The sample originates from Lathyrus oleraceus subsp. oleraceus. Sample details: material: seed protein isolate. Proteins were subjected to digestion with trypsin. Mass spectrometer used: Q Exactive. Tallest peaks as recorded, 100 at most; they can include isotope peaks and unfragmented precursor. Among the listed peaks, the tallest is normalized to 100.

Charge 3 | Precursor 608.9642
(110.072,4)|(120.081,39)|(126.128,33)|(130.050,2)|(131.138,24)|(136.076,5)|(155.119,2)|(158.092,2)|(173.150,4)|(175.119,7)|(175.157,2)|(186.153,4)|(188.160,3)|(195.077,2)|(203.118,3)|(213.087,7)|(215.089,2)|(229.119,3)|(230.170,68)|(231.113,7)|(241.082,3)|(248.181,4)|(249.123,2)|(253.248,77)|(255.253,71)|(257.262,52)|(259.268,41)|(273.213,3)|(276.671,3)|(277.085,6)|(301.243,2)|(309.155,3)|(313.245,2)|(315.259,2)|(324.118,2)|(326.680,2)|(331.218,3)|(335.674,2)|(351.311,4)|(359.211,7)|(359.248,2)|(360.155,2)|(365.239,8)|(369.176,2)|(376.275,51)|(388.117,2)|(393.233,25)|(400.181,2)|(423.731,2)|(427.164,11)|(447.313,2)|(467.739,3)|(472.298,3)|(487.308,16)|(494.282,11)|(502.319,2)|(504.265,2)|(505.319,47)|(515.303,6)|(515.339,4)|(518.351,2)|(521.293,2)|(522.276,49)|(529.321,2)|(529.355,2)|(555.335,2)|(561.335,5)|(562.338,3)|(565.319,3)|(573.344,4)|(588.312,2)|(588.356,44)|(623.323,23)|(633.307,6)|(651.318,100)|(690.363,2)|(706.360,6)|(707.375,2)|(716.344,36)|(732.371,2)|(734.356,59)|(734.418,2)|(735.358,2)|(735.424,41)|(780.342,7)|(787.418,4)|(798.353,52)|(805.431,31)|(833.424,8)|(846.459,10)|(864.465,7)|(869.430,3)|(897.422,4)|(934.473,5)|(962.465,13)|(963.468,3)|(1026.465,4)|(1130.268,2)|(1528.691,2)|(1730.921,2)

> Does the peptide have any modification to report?
Yes, the peptide bears a TMT 6/10/11-plex tag on the N-terminus, oxidation on M4, oxidation on M8 and a TMT 6/10/11-plex tag on K10.

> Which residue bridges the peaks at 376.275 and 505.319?
Observed difference: 129.044. Matching residue: glutamate (E). Residue mass: 129.043.

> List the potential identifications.
  [TMT6plex]-YEEM[Oxidation]VEFM[Oxidation]EK[TMT6plex] (secure, 99%)

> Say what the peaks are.
120.081: immonium F | 126.128: reporter | 131.138: reporter | 136.076: immonium Y | 230.170: cleaved tag | 326.680: y3++ | 359.248: y1-NH3 | 365.239: a1 | 376.275: y1 | 393.233: b1 | 487.308: y2-H2O | 494.282: a2 | 504.265: b2-H2O | 505.319: y2 | 522.276: b2 | 588.356: y3-CH4SO | 623.323: a3 | 633.307: b3-H2O | 651.318: b3 | 734.356: b4-CH4SO | 735.358: b4-CH4SO iso1 | 735.424: y4-CH4SO | 780.342: b4-H2O | 798.353: b4 | 833.424: b5-CH4SO | 864.465: y5-CH4SO | 869.430: a5 | 897.422: b5 | 962.465: b6-CH4SO | 963.468: b6-CH4SO iso1 | 1026.465: b6

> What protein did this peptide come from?
14-3-3-like protein (P46266, Pisum sativum), residues 24 to 33; number of other genes with the same peptide: 4.